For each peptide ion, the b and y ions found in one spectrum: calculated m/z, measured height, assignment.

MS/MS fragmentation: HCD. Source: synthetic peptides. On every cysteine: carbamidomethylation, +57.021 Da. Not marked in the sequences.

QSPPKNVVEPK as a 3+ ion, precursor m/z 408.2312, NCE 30
Ion at 147.113, int. 12 [y1] / Ion at 216.098, int. 6 [b2]
Ion at 236.642, int. 1 [y4 2+] / Ion at 244.166, int. 100 [y2]
Ion at 373.208, int. 6 [y3] / Ion at 407.245, int. 5 [y7 2+]
Ion at 455.771, int. 27 [y8 2+] / Ion at 472.277, int. 26 [y4]
Ion at 504.298, int. 38 [y9 2+] / Ion at 538.790, int. 1 [b10 2+]
Ion at 547.814, int. 2 [y10 2+] / Ion at 571.345, int. 14 [y5]
Ion at 685.388, int. 19 [y6] / Ion at 813.483, int. 4 [y7]
Ion at 910.536, int. 9 [y8]

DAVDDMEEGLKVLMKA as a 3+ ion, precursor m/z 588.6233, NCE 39
Ion at 187.071, int. 100 [b2] / Ion at 218.150, int. 80 [y2]
Ion at 286.140, int. 18 [b3] / Ion at 349.190, int. 27 [y3]
Ion at 462.274, int. 16 [y4] / Ion at 561.343, int. 14 [y5]
Ion at 682.352, int. 11 [y12 2+] / Ion at 689.438, int. 15 [y6]
Ion at 739.865, int. 21 [y13 2+] / Ion at 859.543, int. 24 [y8]
Ion at 988.586, int. 30 [y9] / Ion at 1117.629, int. 16 [y10]

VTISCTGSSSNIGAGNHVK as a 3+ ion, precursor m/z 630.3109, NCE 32
Ion at 147.113, int. 26 [y1] / Ion at 201.123, int. 46 [b2]
Ion at 383.240, int. 9 [y3] / Ion at 554.305, int. 32 [y5]
Ion at 664.831, int. 26 [y14 2+] / Ion at 682.363, int. 100 [y7]
Ion at 744.847, int. 22 [y15 2+] / Ion at 788.363, int. 53 [y16 2+]
Ion at 795.447, int. 11 [y8] / Ion at 844.905, int. 12 [y17 2+]
Ion at 996.522, int. 9 [y10] / Ion at 1083.554, int. 11 [y11]
Ion at 1227.608, int. 12 [y13]